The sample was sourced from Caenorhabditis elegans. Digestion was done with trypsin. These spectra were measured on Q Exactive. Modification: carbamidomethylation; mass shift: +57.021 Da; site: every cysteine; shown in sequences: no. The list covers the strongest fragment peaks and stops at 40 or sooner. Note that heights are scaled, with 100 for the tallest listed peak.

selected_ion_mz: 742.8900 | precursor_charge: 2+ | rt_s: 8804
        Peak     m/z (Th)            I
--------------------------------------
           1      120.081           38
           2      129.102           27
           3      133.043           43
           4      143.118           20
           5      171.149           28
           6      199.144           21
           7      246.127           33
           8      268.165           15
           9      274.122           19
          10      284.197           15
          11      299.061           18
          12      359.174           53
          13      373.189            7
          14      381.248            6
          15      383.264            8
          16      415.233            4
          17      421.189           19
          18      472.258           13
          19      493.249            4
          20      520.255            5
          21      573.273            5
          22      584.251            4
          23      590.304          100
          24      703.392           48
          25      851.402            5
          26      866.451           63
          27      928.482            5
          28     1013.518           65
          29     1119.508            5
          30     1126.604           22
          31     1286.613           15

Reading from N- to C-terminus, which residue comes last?
Arginine [R].

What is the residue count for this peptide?
Length: 12 residues.

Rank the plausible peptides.
- VVCLFYLPGNFR [confident]

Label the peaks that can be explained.
120.081 F immonium, 133.043 C(cam) immonium, 171.149 a2, 199.144 b2, 246.127 int CL-CO, 268.165 int LPG, 274.122 int CL, 359.174 b3, 373.189 int VCL, 421.189 int CLF, 472.258 b4, 493.249 y4, 520.255 int VCLF, 573.273 y5-NH3, 584.251 int CLFY, 590.304 y5, 703.392 y6, 866.451 y7, 1013.518 y8, 1126.604 y9

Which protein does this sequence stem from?
Thioredoxin domain-containing protein 9 (txdc-9, Q11183), residues 87 to 98.

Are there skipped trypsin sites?
None.